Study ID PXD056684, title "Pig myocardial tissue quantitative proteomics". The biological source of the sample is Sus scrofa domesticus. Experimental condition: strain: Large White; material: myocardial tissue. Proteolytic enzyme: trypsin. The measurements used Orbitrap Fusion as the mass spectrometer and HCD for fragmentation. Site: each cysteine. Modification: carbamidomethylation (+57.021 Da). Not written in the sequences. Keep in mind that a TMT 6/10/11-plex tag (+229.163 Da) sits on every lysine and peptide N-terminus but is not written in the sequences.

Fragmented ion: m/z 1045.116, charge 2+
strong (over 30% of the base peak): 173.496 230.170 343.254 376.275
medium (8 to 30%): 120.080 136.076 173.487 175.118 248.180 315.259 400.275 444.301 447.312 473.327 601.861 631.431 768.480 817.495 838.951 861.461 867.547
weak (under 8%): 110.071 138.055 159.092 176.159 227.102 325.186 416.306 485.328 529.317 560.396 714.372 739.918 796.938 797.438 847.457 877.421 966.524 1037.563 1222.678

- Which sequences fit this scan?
  LTPVQVLEYGEAIAK
Confidence in the match: confident, 99%

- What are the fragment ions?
  - 136.076: Y immonium
- 230.170: intact tag
- 315.259: a1+
- 325.186: internal PVQ
- 343.254: b1+
- 376.275: y1+
- 416.306: a2+
- 444.301: b2+
- 447.312: y2+
- 560.396: y3+
- 631.431: y4+
- 768.480: b5+
- 817.495: y6+
- 867.547: b6+
- 1222.678: y9+

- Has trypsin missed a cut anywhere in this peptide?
  Missed sites: 0.

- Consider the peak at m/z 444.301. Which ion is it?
  Assignment for m/z 444.301: b2+, i.e. the first 2 residues (LT), charge 1+.

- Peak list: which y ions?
  y1, y2, y3, y4, y6 and y9.